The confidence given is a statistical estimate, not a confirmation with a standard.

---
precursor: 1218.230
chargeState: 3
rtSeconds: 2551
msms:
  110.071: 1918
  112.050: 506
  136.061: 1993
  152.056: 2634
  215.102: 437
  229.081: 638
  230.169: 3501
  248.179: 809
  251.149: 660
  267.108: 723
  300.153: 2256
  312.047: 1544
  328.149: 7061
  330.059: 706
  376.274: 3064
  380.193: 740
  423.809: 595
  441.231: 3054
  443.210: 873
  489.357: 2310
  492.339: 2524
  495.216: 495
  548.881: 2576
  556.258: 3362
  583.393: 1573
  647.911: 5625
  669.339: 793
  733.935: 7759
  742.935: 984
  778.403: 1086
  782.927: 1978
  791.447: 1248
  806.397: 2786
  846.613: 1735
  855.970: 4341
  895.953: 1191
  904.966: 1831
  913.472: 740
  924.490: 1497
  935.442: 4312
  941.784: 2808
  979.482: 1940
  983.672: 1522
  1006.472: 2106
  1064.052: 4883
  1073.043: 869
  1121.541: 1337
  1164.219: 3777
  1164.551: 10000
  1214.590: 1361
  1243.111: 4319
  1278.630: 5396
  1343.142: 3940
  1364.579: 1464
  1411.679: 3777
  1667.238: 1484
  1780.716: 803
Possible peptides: {"[Acetyl]-ADVLDLHEAGGEDFAM[Oxidation]DEDGDES[Phospho]IHK[TMT6plex]LK[TMT6plex]": 0.99}
PTMs: acetylation on the N-terminus, oxidation on M16, phosphorylation on S23, a TMT 6/10/11-plex tag on K26 and a TMT 6/10/11-plex tag on K28
Chemical formula: C147[13C]8H241N36[15N]2O59PS
Calculated mass: 3651.6693 Da
Explained intensity: 57%
Bonds covered: 16 of 27
Protein match: RNA-binding protein 8A (RBM8A, Q9Y5S9)
Location: 2-29
Residues whose order the peaks leave open: A1-D2, G10-D13, F14-D17, E18-D19, G20-S23
Ions assigned:
376.274  y1
489.357  y2
846.613  y3
423.809  y3++
983.672  y4
492.339  y4++
548.881  y5++
782.927  y9++
904.966  y11++
229.081  b2
328.149  b3
441.231  b4
556.258  b5
669.339  b6
806.397  b7
935.442  b8
1006.472  b9
1364.579  b13
583.393  y6-H3PO4++
647.911  y7-H3PO4++
733.935  y9-H3PO4++
791.447  y10-H3PO4++
855.970  y11-H3PO4++
895.953  y11-H2O++
300.153  a3
778.403  a7
215.102  int(DV)
251.149  int(LH)
267.108  int(HE)
380.193  int(LHE)
443.210  int(DVLD)
495.216  int(DLHE)
110.071  imm. H
230.169  tag ion

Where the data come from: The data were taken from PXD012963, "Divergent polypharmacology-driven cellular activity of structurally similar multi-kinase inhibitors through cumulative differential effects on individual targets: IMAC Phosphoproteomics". Source organism: Homo sapiens. Experimental condition: strain: NCI-H1155; material: cells; health: lung cancer cell line; dose: 1 µM; time: 3 h; extract: IMAC phosphopeptide enrichment; tmt channels: DMSO vehicle, foretinib, cabozantinib (duplicates each). The sample was digested using trypsin. Tandem mass spectra were obtained on Q Exactive.